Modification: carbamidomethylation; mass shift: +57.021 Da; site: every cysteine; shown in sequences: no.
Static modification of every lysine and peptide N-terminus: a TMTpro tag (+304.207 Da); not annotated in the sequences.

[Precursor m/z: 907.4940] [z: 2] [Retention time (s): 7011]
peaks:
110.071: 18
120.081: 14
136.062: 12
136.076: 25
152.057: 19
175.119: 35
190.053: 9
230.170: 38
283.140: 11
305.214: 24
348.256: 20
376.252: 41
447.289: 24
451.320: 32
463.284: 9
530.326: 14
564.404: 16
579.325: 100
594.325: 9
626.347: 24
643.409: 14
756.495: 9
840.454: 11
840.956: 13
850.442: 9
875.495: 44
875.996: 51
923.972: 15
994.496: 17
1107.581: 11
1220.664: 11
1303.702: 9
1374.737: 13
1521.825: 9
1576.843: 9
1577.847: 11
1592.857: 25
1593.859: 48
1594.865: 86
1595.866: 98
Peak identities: 175.119 y1 +R, 579.325 y5, 850.442 y8 +VGD, 994.496 y10 +GS, 1107.581 y11 +L, 1220.664 y12 +L, 376.252 b1 +A, 447.289 b2 +A, 594.325 b3 +M(+15.99), 1303.702 y13-CH4SO, 1374.737 y14-CH4SO, 530.326 b3-CH4SO, 643.409 b4-CH4SO, 756.495 b5-CH4SO, 348.256 a1, 875.495 p-CH4SO++, 136.076 immonium Y, 305.214 cleaved tag, 875.996 p-CH4SO++ isotope
Rank 1: AAM(+15.99)LLGSVGDALGYR (confidence 99%)
Mods: oxidation on M3
Elemental formula: C73[13C]7H133N19[15N]2O24S
Monoisotopic mass: 1812.9729 Da
Precursor mass error: +0.3 ppm
Matched intensity: 48%
Backbone bonds with an ion: 8 of 14
Species: Homo sapiens

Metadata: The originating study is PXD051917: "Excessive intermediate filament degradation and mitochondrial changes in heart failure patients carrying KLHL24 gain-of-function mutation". Origin (species): Homo sapiens. The protein sample was treated with trypsin for digestion. These are HCD spectra acquired on Orbitrap Exploris 480.